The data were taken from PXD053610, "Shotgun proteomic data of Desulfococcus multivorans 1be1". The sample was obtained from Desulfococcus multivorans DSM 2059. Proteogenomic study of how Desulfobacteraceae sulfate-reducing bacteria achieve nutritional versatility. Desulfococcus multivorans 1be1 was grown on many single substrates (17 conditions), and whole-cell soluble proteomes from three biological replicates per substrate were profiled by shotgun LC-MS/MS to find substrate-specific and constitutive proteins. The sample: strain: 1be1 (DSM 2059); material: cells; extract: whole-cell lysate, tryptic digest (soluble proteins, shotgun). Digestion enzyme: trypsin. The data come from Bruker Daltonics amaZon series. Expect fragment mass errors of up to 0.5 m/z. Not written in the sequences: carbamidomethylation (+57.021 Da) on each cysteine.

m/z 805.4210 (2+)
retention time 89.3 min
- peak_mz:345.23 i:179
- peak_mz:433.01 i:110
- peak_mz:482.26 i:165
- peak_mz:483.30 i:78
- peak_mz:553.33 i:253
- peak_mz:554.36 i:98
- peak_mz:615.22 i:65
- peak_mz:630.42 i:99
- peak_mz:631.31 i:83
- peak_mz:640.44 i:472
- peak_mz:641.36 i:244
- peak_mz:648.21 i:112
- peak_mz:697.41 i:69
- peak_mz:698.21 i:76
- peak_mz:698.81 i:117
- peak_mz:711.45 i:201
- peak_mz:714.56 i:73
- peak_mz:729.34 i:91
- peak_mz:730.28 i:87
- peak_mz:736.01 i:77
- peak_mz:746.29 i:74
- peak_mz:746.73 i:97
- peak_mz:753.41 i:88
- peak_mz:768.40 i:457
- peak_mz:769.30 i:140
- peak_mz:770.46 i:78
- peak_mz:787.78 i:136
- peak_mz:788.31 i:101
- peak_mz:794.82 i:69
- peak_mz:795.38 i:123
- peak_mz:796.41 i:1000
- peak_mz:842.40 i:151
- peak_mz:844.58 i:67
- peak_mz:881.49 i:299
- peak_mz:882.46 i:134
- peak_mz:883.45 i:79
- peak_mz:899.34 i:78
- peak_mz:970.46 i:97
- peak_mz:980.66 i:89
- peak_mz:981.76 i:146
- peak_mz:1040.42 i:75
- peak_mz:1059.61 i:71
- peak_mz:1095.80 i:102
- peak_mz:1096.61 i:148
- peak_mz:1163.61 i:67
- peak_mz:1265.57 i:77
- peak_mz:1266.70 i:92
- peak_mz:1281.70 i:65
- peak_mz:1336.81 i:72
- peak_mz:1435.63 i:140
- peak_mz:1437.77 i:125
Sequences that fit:
1. LAMQADVLGASAHGIR (99%)
Monoisotopic mass: 1608.8406 Da
Error: -8.2 ppm
Matched intensity: 60%
Cleavages seen: 9 of 15
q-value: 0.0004
Source protein: Methylenetetrahydrofolate reductase (dsmv_0357, S7TNZ8)
Protein positions: 87-102
Ions assigned: 345.23 [y3] | 482.26 [y4] | 553.33 [y5] | 640.44 [y6] | 711.45 [y7] | 768.40 [y8] | 980.66 [y10] | 630.42 [b6] | 729.34 [b7] | 842.40 [b8] | 899.34 [b9] | 970.46 [b10] | 1265.57 [b13] | 1435.63 [b15] | 1040.42 [b11-NH3] | 881.49 [y9 or b9-H2O] | 796.41 [prec-H2O²⁺] | 554.36 [y5 13C] | 641.36 [y6 13C] | 769.30 [y8 13C]